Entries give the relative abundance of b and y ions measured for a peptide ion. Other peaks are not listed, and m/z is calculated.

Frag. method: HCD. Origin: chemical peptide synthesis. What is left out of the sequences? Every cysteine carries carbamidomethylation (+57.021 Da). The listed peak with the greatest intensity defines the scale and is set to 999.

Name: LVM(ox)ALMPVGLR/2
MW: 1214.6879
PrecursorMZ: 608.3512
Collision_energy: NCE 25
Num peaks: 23
175.119 39 y1
213.160 450 b2
271.176 7 y5^2
288.203 9 y2
336.697 5 y6^2
345.224 89 y3
360.195 261 b3
431.232 234 b4
444.293 16 y4
502.275 961 y9^2
541.346 999 y5
544.316 217 b5
551.809 153 y10^2
672.386 572 y6
675.357 147 b6
772.410 5 b7
785.470 287 y7
856.507 366 y8
871.478 12 b8
928.499 5 b9
1003.543 563 y9
1041.583 6 b10
1102.611 13 y10

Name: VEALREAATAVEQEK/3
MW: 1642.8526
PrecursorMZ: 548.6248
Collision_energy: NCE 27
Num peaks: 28
147.113 11 y1
229.118 234 b2
276.155 22 y2
300.155 32 b3
316.666 30 y5^2
349.695 21 b6^2
352.185 17 y6^2
385.214 42 b7^2
402.709 46 y7^2
404.214 27 y3
420.732 35 b8^2
471.256 51 b9^2
506.775 21 b10^2
533.257 156 y4
569.341 5 b5
616.318 33 y11^2
632.325 217 y5
672.859 93 y12^2
698.383 17 b6
703.362 185 y6
708.378 999 y13^2
769.420 56 b7
772.899 418 y14^2
804.410 142 y7
840.457 129 b8
875.447 38 y8
941.505 44 b9
1012.542 62 b10

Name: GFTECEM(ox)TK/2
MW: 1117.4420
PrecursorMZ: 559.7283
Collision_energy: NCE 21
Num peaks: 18
147.113 51 y1
205.097 317 b2
248.160 66 y2
306.145 237 b3
342.638 12 y5^2
395.196 53 y3
407.159 24 y6^2
435.187 55 b4
457.683 999 y7^2
524.238 104 y4
531.218 77 y8^2
595.218 26 b5
684.269 490 y5
724.261 14 b6
813.312 457 y6
871.296 14 b7
914.359 761 y7
972.344 24 b8

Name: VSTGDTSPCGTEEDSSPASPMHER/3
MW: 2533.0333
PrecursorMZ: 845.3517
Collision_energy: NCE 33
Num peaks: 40
175.119 135 y1
187.108 166 b2
288.155 9 b3
304.162 105 y2
335.160 85 y5^2
345.177 12 b4
378.677 78 y6^2
414.195 41 y7^2
441.220 142 y3
460.204 40 b5
462.721 297 y8^2
506.237 50 y9^2
549.753 20 y10^2
561.251 29 b6
572.261 45 y4
607.267 11 y11^2
648.284 32 b7
669.314 628 y5
671.788 12 y12^2
736.310 12 y13^2
756.346 311 y6
815.344 62 y15^2
827.383 180 y7
895.359 72 y16^2
924.436 999 y8
943.886 576 y17^2
987.402 102 y18^2
1011.468 186 y9
1037.926 56 y19^2
1095.439 22 y20^2
1098.500 267 y10
1123.950 41 y21^2
1174.474 37 y22^2
1213.527 129 y11
1217.990 31 y23^2
1342.569 108 y12
1471.612 70 y13
1572.659 23 y14
1629.681 69 y15
1789.712 17 y16

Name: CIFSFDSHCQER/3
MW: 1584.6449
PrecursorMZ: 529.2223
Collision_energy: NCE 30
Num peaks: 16
175.119 228 y1
274.122 228 b2
304.162 32 y2
365.158 93 y5^2
408.674 189 y6^2
432.220 79 y3
466.188 164 y7^2
539.722 273 y8^2
583.238 575 y9^2
592.251 281 y4
656.772 999 y10^2
713.314 82 y11^2
729.310 149 y5
816.342 170 y6
931.369 202 y7
1078.437 94 y8

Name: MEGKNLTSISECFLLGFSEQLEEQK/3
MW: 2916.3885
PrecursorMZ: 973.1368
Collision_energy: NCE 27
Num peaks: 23
147.113 86 y1
275.171 104 y2
404.214 134 y3
533.257 216 y4
646.341 170 y5
673.334 122 b6
675.805 76 b12^2
749.339 82 b13^2
774.381 158 b7
774.399 158 y6
805.881 54 b14^2
861.413 55 b8
903.442 169 y7
964.468 117 b17^2
972.456 69 y16^2
974.498 163 b9
990.474 460 y8
1061.530 65 b10
1137.542 382 y9
1194.564 999 y10
1307.648 389 y11
1420.732 65 y12
1497.671 93 b13